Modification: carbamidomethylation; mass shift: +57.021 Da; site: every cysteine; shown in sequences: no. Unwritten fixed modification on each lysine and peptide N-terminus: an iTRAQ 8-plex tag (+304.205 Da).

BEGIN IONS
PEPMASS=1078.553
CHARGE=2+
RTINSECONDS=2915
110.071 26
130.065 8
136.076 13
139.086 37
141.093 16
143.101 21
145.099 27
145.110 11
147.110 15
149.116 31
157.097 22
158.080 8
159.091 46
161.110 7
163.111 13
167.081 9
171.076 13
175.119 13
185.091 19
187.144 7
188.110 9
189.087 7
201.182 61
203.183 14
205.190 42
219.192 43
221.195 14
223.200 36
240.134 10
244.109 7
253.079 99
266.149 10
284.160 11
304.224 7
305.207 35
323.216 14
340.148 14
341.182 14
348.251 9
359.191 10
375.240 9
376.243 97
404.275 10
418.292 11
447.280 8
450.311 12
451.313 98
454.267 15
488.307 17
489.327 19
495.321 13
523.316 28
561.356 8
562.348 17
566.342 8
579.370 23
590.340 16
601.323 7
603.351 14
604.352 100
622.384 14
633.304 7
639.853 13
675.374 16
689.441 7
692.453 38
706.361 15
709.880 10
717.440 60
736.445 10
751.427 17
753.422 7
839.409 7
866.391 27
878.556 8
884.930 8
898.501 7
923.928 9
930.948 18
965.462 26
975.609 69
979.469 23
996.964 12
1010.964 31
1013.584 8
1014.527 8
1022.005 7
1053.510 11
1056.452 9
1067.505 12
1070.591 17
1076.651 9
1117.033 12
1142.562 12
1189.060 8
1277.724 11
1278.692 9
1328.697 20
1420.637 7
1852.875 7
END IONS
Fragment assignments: 136.076 = Imm-Y, 348.251 = a1, 376.243 = b1, 451.313 = y1, 495.321 = a2, 523.316 = b2, 566.342 = y2, 622.384 = b3, 736.445 = y4, 751.427 = b4, 898.501 = b5, 1014.527 = y6, 1142.562 = b7, 1420.637 = b9
Leading candidate: AFVEFEDYDAVDK (confidence 99%)
Modified residues: only the fixed ones
Chemical formula: C85[13C]14H146N20[15N]2O31
Matched intensity: 17%
Cleavages seen: 9 of 12
Observed mass: 2155.091 Da
Residues whose order the peaks leave open: E6-D7, Y8-D9, A10-V11

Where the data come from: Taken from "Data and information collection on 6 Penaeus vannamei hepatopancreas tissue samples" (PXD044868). The biological source of the sample is Penaeus vannamei. Conditions of this sample: material: hepatopancreas; treatment: white spot syndrome virus infection; time: 12 h post infection. The peptides come from proteins digested with trypsin. Data were collected on Q Exactive HF.